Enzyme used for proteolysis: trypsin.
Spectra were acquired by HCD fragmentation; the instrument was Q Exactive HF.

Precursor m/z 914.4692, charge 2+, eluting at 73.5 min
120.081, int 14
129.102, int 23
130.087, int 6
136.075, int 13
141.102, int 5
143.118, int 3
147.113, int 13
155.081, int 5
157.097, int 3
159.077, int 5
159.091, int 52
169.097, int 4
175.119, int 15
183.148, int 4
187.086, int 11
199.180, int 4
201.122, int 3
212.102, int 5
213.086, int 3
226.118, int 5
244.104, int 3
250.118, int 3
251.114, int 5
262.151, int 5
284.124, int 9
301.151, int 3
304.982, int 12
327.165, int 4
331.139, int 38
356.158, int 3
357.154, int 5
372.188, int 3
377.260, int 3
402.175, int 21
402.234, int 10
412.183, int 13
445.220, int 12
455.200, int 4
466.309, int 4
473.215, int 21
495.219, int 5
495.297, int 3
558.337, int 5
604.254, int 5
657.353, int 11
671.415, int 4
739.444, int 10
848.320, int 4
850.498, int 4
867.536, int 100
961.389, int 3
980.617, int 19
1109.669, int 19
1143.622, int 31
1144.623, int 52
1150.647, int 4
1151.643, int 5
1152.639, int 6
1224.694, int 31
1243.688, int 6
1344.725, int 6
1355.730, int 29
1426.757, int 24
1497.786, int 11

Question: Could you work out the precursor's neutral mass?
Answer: A neutral mass of 1826.924 Da follows from (m/z − 1.00728) × 2.

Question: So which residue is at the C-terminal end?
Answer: K = lysine.

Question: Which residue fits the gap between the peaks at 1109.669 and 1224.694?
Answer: Subtraction gives 115.025, which matches the residue mass of aspartate (D) (115.027).

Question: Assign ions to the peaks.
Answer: [(147.113, "y1"), (402.234, "y4"), (558.337, "y5"), (671.415, "y6"), (867.536, "y8"), (980.617, "y9"), (1109.669, "y10"), (1224.694, "y11"), (1355.730, "y12"), (1426.757, "y13"), (1497.786, "y14"), (331.139, "b3"), (402.175, "b4"), (473.215, "b5"), (604.254, "b6"), (848.320, "b8"), (129.102, "y1-H2O"), (130.087, "y1-NH3"), (201.122, "y2-NH3"), (455.200, "b5-H2O"), (445.220, "a5"), (159.077, "internal SA"), (466.309, "internal PVLR"), (159.091, "immonium W")]

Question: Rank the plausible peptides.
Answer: SGWAAMDEIPVLRPSAK
Assignment confidence: high
Close rivals: none

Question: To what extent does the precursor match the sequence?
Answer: The theoretical m/z is 914.4747, which gives an error of -6.0 ppm.

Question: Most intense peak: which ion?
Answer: m/z 867.536, ion y8, the last 8 residues (PVLRPSAK), charge 1+.